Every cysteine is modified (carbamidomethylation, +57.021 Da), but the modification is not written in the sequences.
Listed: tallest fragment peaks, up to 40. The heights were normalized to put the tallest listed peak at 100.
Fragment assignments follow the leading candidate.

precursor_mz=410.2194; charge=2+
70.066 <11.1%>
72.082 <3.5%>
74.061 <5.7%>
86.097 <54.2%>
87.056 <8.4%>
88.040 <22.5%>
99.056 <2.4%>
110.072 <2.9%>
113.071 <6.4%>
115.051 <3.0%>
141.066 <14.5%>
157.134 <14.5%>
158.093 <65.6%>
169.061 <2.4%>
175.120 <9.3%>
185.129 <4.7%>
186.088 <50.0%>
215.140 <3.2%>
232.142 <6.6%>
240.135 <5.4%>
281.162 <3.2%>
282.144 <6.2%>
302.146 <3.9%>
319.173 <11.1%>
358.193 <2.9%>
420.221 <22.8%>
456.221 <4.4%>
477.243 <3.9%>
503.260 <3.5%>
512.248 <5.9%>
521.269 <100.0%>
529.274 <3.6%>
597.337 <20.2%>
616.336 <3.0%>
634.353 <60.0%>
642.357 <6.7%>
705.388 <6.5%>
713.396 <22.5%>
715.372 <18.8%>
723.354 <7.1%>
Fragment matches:
mz,ion
74.061,imm(T)
86.097,imm(L/I)
87.056,a1
157.134,int(AI-28)
158.093,a2
169.061,b2-17
175.120,y1
185.129,int(AI)
186.088,b2
215.140,int(IT)
281.162,b3-18
282.144,b3-17
302.146,y3-17
319.173,y3
420.221,y4
503.260,y5-18
521.269,y5
634.353,y6
705.388,y7
Rank 1: NAITTGSR
Est. probability: 99%
Mods: none; Chemical formula: C32H58N12O13; Calculated monoisotopic mass: 818.4246 Da; Precursor mass error: -0.5 ppm; Share of listed intensity explained: 71%; Cleavages seen: 6 of 7; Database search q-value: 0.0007; Measured neutral mass: 818.424 Da

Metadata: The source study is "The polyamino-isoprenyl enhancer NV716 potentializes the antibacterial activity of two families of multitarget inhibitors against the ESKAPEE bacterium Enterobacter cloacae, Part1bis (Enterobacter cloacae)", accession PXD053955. The sample was prepared from Enterobacter cloacae. Conditions of this sample: strain: ATCC 23355; material: cell lysate; extract: streptavidin enrichment of click-labelled proteins. The protease used was trypsin. These spectra were measured on Q Exactive Plus. Charge deconvolution was applied to those fragments whose charge was readable.